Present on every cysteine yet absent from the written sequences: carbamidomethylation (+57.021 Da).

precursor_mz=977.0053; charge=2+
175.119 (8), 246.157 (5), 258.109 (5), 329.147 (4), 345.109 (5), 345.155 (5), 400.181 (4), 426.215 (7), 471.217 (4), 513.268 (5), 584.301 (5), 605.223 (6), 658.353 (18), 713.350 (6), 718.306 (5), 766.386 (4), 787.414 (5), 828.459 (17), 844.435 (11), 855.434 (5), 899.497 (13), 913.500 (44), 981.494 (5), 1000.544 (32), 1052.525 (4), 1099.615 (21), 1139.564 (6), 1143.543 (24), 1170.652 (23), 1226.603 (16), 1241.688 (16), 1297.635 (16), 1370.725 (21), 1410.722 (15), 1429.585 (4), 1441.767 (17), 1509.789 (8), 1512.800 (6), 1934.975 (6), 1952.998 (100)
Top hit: GWTVVLASSAHGPELAAMR
Assignment confidence: 0.99
Modifications: none; Molecular formula: C86H137N25O25S; Calculated monoisotopic mass: 1951.9938 Da; Precursor mass error: +1.1 ppm; Share of listed intensity explained: 39%; Bonds covered: 11 of 18; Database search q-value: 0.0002; Source protein: Phosphoglycolate phosphatase (gph1, A0ABY3YVZ8); Position in protein: 102-120; Species: Streptomyces rimosus; Neutral mass: 1951.996 Da
Interpreted peaks:
175.119,y1
345.155,b3
426.215,b4-H2O
787.414,y7
844.435,y8
981.494,y9
1052.525,y10
1139.564,y11
1226.603,y12
1297.635,y13
1410.722,y14
1509.789,y15
1952.998,p

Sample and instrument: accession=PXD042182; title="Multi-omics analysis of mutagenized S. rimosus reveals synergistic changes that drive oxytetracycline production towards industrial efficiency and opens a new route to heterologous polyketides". The sample comes from Streptomyces rimosus subsp. rimosus. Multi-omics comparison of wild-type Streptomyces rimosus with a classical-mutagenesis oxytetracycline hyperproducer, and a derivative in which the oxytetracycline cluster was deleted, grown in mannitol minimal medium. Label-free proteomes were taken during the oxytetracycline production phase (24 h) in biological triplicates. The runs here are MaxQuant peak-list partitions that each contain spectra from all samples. Sample conditions: material: cells. Protease used: trypsin. The mass spectrometer was Q Exactive HF. Fragments with a clear isotope pattern were recalculated as singly charged ions.